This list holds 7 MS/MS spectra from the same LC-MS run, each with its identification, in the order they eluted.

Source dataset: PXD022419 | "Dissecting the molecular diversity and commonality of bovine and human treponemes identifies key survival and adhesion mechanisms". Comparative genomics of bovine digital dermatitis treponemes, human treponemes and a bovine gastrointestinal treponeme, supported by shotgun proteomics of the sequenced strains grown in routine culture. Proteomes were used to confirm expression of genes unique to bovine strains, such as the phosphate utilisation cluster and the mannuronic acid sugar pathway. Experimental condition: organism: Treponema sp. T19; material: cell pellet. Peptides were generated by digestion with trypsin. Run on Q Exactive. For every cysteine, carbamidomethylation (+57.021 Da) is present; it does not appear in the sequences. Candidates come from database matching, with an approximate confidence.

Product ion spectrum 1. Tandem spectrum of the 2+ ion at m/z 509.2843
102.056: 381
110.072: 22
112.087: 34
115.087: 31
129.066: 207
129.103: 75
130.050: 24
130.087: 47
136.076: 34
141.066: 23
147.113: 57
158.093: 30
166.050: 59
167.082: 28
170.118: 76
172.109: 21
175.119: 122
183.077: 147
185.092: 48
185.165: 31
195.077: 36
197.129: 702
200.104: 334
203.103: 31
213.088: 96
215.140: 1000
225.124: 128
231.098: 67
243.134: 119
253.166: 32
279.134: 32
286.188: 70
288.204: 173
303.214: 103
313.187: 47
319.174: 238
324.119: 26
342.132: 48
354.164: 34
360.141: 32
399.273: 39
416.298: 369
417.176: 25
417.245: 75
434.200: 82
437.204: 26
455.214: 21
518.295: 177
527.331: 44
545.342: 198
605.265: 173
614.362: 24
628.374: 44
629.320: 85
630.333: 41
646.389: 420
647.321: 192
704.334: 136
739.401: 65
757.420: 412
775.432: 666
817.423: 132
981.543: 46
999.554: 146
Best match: EIETEIRK
Assignment confidence: almost certain
Monoisotopic mass: 1016.5502 Da | Precursor error: +3.8 ppm | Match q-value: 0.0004 | Neutral mass: 1016.554 Da
Peak assignments:
| m/z | ion |
|---|---|
| 102.056 | a1 |
| 112.087 | Imm-R-NH3 |
| 129.103 | y1-H2O |
| 130.087 | y1-NH3 |
| 147.113 | y1 |
| 203.103 | internal-ET-CO |
| 213.088 | internal-ET-H2O |
| 215.140 | a2 |
| 225.124 | b2-H2O |
| 231.098 | internal-ET |
| 243.134 | b2 |
| 286.188 | y2-NH3 |
| 303.214 | y2 |
| 342.132 | internal-ETE-H2O |
| 354.164 | b3-H2O |
| 360.141 | internal-ETE |
| 399.273 | y3-NH3 |
| 416.298 | y3 |
| 455.214 | b4-H2O |
| 527.331 | y4-H2O |
| 545.342 | y4 |
| 628.374 | y5-H2O |
| 646.389 | y5 |
| 757.420 | y6-H2O |
| 775.432 | y6 |

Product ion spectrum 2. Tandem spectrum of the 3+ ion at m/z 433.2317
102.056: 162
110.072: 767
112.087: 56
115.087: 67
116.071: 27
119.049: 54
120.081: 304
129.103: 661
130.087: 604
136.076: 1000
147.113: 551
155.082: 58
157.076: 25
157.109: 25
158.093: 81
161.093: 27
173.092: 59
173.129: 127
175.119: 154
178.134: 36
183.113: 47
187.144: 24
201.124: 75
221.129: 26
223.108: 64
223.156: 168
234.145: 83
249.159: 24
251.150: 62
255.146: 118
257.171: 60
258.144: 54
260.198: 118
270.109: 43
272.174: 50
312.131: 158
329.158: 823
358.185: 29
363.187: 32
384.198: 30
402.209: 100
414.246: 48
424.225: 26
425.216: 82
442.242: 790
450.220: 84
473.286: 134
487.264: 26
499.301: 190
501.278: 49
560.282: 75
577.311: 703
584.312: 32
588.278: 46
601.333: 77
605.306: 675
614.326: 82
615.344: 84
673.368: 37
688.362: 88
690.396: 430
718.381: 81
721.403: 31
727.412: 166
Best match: RSGTVTFVSSEK
Assignment confidence: highly likely
Monoisotopic mass: 1296.6674 Da | Precursor error: +4.5 ppm | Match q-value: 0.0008 | From protein: DNA-directed RNA polymerase subunit beta (rpoB, A0AA87NM94) | Neutral mass: 1296.673 Da
Peak assignments:
| m/z | ion |
|---|---|
| 102.056 | Imm-E |
| 112.087 | Imm-R-NH3 |
| 120.081 | Imm-F |
| 129.103 | y1-H2O |
| 130.087 | y1-NH3 |
| 147.113 | y1 |
| 173.092 | y3-H2O++ |
| 258.144 | y2-H2O |
| 363.187 | y3 |
| 384.198 | b4-H2O |
| 402.209 | b4 |
| 450.220 | y4 |
| 473.286 | a5 |
| 501.278 | b5 |
| 584.312 | b6-H2O |

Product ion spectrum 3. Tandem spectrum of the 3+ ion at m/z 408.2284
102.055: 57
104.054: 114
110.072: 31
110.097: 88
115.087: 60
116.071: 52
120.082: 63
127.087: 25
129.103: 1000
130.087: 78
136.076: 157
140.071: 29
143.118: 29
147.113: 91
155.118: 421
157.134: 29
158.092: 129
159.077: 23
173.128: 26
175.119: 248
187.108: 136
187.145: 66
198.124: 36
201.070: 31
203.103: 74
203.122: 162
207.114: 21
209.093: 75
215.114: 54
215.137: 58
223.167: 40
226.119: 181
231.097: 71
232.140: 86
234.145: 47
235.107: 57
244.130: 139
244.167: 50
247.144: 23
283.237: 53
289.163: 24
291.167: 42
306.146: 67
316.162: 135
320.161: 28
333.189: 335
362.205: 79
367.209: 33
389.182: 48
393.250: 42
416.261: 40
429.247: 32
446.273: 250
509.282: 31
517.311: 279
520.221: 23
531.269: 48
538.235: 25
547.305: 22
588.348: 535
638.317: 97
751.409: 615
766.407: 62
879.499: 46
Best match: LTELKFEAGSK
Assignment confidence: highly likely
Monoisotopic mass: 1221.6605 Da | Precursor error: +2.3 ppm | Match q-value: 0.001 | Neutral mass: 1221.663 Da
Peak assignments:
| m/z | ion |
|---|---|
| 102.055 | Imm-E |
| 120.082 | Imm-F |
| 129.103 | y1-H2O |
| 130.087 | y1-NH3 |
| 147.113 | y1 |
| 187.145 | a2 |
| 215.137 | b2 |
| 234.145 | y2 |
| 291.167 | y3 |
| 362.205 | y4 |
| 638.317 | y6 |
| 766.407 | y7 |
| 879.499 | y8 |

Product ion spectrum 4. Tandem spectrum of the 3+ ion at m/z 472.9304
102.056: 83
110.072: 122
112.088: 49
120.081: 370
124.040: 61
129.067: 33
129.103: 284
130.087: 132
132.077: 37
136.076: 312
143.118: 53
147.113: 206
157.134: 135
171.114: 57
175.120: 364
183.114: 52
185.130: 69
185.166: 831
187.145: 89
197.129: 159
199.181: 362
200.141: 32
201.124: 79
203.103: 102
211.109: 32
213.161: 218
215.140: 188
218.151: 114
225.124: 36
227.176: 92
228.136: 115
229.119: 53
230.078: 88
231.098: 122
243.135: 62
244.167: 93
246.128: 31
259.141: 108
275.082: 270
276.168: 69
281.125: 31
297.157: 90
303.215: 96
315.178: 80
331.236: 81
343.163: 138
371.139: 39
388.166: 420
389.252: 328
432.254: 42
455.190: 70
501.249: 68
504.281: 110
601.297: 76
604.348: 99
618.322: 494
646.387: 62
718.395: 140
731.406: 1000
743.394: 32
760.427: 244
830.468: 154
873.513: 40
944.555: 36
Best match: ELTEALNTLEKR
Assignment confidence: highly likely
Monoisotopic mass: 1415.7620 Da | Precursor error: +5.2 ppm | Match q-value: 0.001 | From protein: Phosphoenolpyruvate carboxykinase [GTP] (pckG, A0AA87NJW4) | Neutral mass: 1415.769 Da
Peak assignments:
| m/z | ion |
|---|---|
| 102.056 | a1 |
| 112.088 | Imm-R-NH3 |
| 175.120 | y1 |
| 215.140 | a2 |
| 225.124 | b2-H2O |
| 243.135 | b2 |
| 303.215 | y2 |
| 315.178 | y5-NH3++ |
| 432.254 | y3 |
| 646.387 | y5 |
| 743.394 | y6-NH3 |
| 760.427 | y6 |
| 873.513 | y7 |
| 944.555 | y8 |

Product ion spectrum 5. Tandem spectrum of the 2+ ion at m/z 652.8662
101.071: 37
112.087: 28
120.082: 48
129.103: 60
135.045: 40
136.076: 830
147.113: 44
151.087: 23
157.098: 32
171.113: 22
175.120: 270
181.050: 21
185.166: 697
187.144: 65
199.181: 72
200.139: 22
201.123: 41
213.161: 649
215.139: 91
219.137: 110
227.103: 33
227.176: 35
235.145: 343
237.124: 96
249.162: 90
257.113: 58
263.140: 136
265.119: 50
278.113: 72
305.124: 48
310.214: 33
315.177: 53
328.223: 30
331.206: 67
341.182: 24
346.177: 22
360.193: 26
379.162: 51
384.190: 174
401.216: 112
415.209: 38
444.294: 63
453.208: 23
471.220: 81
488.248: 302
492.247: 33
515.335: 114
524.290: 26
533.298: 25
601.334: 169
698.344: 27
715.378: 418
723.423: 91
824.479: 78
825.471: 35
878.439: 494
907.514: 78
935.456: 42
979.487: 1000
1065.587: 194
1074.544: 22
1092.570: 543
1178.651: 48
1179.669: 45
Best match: VLITYNISPER
Assignment confidence: almost certain
Monoisotopic mass: 1303.7136 Da | Precursor error: +3.3 ppm | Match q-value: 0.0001 | From protein: Cyclic nucleotide-binding domain-containing protein (HMPREF9195_00353, A0AA87NTG0) | Neutral mass: 1303.718 Da
Peak assignments:
| m/z | ion |
|---|---|
| 112.087 | Imm-R-NH3 |
| 136.076 | Imm-Y |
| 175.120 | y1 |
| 185.166 | a2 |
| 187.144 | internal-IT-CO |
| 199.181 | internal-LI-CO |
| 201.123 | internal-IS |
| 213.161 | b2 |
| 215.139 | internal-IT |
| 227.103 | internal-PE |
| 227.176 | internal-LI |
| 237.124 | internal-TY-CO |
| 265.119 | internal-TY |
| 278.113 | internal-YN |
| 310.214 | internal-LIT-H2O |
| 328.223 | internal-LIT |
| 379.162 | internal-TYN |
| 384.190 | y3-NH3 |
| 401.216 | y3 |
| 471.220 | y4-NH3 |
| 488.248 | y4 |
| 492.247 | internal-ITYN |
| 601.334 | y5 |
| 698.344 | y6-NH3 |
| 715.378 | y6 |
| 878.439 | y7 |
| 979.487 | y8 |
| 1092.570 | y9 |

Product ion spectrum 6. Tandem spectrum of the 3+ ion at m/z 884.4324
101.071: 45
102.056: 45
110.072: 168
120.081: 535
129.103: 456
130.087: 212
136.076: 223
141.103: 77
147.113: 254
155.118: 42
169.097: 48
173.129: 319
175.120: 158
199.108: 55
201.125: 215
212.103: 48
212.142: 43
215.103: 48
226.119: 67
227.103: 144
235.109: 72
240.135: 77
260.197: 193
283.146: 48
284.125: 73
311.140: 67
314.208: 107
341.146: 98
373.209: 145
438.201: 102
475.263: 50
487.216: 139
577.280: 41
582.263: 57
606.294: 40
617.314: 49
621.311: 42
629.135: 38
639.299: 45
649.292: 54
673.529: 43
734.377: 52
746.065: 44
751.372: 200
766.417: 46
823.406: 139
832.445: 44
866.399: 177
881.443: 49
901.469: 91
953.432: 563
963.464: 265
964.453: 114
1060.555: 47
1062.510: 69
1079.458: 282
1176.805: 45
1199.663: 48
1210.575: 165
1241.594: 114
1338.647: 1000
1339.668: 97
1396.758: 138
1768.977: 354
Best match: AGTSQHQLGTVVDFGSISDEFAQTR
Assignment confidence: highly likely
Monoisotopic mass: 2650.2623 Da | Precursor error: +4.9 ppm | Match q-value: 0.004 | From protein: D-alanyl-D-alanine carboxypeptidase-like core domain-containing protein (HMPREF9195_01706, A0AA87NRB9) | Neutral mass: 2650.275 Da
Peak assignments:
| m/z | ion |
|---|---|
| 101.071 | a2 |
| 102.056 | Imm-E |
| 110.072 | Imm-H |
| 120.081 | Imm-F |
| 175.120 | y1 |
| 212.103 | b3-H2O |
| 475.263 | y4 |
| 577.280 | y10++ |
| 582.263 | b6 |
| 751.372 | y6 |
| 823.406 | b8 |
| 866.399 | y7 |
| 953.432 | y8 |
| 963.464 | b10-H2O |
| 964.453 | b10-NH3 |
| 1210.575 | y11 |

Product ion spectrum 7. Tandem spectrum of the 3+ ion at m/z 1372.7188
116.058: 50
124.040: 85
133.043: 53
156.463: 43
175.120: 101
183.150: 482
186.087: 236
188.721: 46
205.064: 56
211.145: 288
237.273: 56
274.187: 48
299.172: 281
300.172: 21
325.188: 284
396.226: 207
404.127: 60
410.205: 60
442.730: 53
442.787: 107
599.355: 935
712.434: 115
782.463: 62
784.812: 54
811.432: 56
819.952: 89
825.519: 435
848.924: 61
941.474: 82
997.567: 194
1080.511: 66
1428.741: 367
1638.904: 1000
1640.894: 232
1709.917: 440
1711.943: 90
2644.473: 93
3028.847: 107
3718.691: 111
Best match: GM(ox)PLIDRPLTISGGACENPINAIAPIGTCIGDLIPEVVR
Assignment confidence: highly likely
Monoisotopic mass: 4115.1217 Da | Precursor error: +3.1 ppm | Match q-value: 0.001 | From protein: Ion-translocating oxidoreductase complex subunit C (rnfC, A0AA87NSQ2) | Neutral mass: 4115.135 Da
Peak assignments:
| m/z | ion |
|---|---|
| 133.043 | Imm-C(cam) |
| 175.120 | y1 |
| 183.150 | internal-PL-CO |
| 186.087 | internal-NA |
| 205.064 | b2 |
| 211.145 | internal-PL |
| 274.187 | y2 |
| 299.172 | internal-INA |
| 325.188 | internal-NPI |
| 396.226 | internal-PINA |
| 599.355 | y5 |
| 712.434 | y6 |
| 811.432 | y15-NH3++ |
| 819.952 | y15++ |
| 825.519 | y7 |
| 997.567 | y9 |
| 1428.741 | y13 |
| 1638.904 | y15 |
| 1709.917 | y16 |